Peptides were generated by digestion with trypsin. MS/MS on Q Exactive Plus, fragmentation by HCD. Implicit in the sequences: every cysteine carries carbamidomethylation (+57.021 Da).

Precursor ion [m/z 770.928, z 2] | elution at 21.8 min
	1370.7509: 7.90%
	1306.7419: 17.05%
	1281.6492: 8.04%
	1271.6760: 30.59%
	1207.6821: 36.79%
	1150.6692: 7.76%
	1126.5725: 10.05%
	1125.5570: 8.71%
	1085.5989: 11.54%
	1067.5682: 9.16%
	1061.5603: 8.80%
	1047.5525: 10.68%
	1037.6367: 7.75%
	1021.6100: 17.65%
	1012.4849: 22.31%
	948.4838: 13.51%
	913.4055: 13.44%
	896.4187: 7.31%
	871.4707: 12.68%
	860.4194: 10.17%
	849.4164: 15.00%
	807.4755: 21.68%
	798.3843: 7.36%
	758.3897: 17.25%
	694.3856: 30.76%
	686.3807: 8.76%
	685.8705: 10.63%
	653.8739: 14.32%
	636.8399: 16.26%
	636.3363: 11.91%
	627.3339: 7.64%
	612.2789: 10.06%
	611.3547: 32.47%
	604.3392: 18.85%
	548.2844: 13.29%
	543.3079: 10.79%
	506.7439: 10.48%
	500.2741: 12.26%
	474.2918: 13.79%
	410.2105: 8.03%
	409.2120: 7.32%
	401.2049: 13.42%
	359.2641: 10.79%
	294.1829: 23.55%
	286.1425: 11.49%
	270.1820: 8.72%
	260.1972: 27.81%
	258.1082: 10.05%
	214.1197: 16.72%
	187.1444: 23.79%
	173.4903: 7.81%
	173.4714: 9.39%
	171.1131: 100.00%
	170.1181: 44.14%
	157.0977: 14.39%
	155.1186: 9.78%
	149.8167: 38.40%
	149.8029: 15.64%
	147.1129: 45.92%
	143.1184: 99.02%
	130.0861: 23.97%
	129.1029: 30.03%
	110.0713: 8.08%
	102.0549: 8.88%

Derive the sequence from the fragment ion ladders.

The precursor at m/z 770.928 with charge 2+ has a neutral mass of 1539.841 Da.

y series, read from the C-terminus, starting from water plus a proton (19.018):
y1 147.1129: +128.0951 = K
y2 260.1972: +113.0843 = L/I
y3 359.2641: +99.0669 = V
y4 474.2918: +115.0277 = D
y5 611.3547: +137.0629 = H
y6 758.3897: +147.0350 = M(+15.99)
y7 871.4707: +113.0810 = L/I
y? 1085.5989: +214.1282 = perhaps L/I + T (order unknown)
y? 1271.6760: +186.0771 = perhaps W, or A + D, or E + G (order unknown)
y? 1370.7509: +99.0749 = V
Subtract the last y ion from the whole peptide (MH+): 170.10 = perhaps A + V, or G + L/I (order unknown)

b-ion ladder, read starting at the N-terminus, from a single proton (1.007):
b2 171.1131: +170.1058 = perhaps A + V, or G + L/I (order unknown)
b3 270.1820: +99.0689 = V
b? 1067.5682: +797.3862 = a gap that this step does not resolve
b? 1281.6492: +214.0810 = perhaps D + V (order unknown)
From the last b ion up to MH+ less water: 241.19 = perhaps K + L/I (order unknown)

Together the steps give [gap 170.1058]V[gap 186.0771][gap 214.1282]LM(ox)HDVLK, with each open stretch written as its mass. I and L are not distinguished.

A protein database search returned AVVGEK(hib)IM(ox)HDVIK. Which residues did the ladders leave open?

170.1058 Da is AV, whose residues add up to 170.106.
186.0771 Da is GE, whose residues add up to 186.064.
214.1282 Da is K(hib), whose residues add up to 214.132.
The whole peptide comes to 1539.833 Da, against 1539.841 measured.

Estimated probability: 90%
Identified fragments:
- 171.1131: b2
- 143.1184: a2
- 147.1129: y1
- 611.3547: y5
- 694.3856: y6-CH4SO
- 1271.6760: y10
- 129.1029: y1-H2O
- 260.1972: y2
- 130.0861: y1-NH3
- 807.4755: y7-CH4SO
- 604.3392: y10-CH4SO++
- 1021.6100: y8-CH4SO
- 758.3897: y6
- 1306.7419: y11-CH4SO
- 636.8399: y10++ iso1
- 157.0977: int VG
- 653.8739: y11-CH4SO++
- 474.2918: y4
- 401.2049: int GEK(hib)
- 871.4707: y7
- 500.2741: int VGEK(hib)
- 636.3363: y10++
- 1085.5989: y8
- 286.1425: int VGE
- 359.2641: y3
- 543.3079: y8++
- 685.8705: y11++
- 1067.5682: b9
- 102.0549: E immonium
- 270.1820: b3
- 110.0713: H immonium
- 1281.6492: b11
- 1370.7509: y11
- 627.3339: y10-H2O++